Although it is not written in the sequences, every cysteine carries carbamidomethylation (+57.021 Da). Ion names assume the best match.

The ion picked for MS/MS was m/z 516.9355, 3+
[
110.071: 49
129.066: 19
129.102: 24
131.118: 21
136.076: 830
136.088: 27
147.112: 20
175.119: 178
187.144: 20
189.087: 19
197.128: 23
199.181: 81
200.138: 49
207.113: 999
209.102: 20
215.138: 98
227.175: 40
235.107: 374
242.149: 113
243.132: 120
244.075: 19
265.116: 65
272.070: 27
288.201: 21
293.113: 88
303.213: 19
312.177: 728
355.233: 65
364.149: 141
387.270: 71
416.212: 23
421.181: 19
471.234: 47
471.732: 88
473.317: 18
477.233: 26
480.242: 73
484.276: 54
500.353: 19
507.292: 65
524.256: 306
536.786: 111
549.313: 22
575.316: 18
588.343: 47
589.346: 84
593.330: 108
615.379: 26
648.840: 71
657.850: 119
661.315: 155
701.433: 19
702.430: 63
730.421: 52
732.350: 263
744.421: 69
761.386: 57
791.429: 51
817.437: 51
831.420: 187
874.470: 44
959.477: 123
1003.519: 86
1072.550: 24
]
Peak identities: 175.119 [y1]; 312.177 [y2]; 524.256 [y4]; 661.315 [y5]; 732.350 [y6]; 831.420 [y7]; 416.212 [y7^2]; 959.477 [y8]; 480.242 [y8^2]; 536.786 [y9^2]; 593.330 [y10^2]; 657.850 [y11^2]; 235.107 [b2]; 364.149 [b3]; 477.233 [b4]; 817.437 [b7]; 471.234 [y8-H2O^2]; 471.732 [y8-NH3^2]; 648.840 [y11-H2O^2]; 207.113 [a2]; 199.181 [int LI-CO]; 209.102 [int AH]; 215.138 [int EL-CO]; 227.175 [int LI]; 242.149 [int IQ]; 243.132 [int EL]; 265.116 [int YE-CO]; 293.113 [int YE]; 355.233 [int LIQ]; 421.181 [int AHPD]; 484.276 [int ELIQ]; 110.071 [imm(H)]; 136.076 [imm(Y)]
Peptide call: AYELIQVAHPDHR
Assignment confidence: 99%
Not ruled out: none
Elemental formula: C69H105N21O20; Error: +0.1 ppm; Matched intensity: 84%; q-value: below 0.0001; Protein match: Acetyl-CoA hydrolase (A0A7M7QU47); Residues: 449-461; Protein's organism: Nasonia vitripennis; Neutral mass: 1547.785 Da; Order not fixed by the main ion series: A1-Y2, P10-D11

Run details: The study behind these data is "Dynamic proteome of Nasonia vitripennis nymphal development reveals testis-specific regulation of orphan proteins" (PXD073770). The sample was taken from Nasonia vitripennis. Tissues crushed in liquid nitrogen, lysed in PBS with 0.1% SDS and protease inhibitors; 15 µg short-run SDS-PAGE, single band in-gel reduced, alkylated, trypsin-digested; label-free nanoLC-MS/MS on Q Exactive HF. Proteins were proteolysed with trypsin. For these measurements the instrument was Q Exactive HF.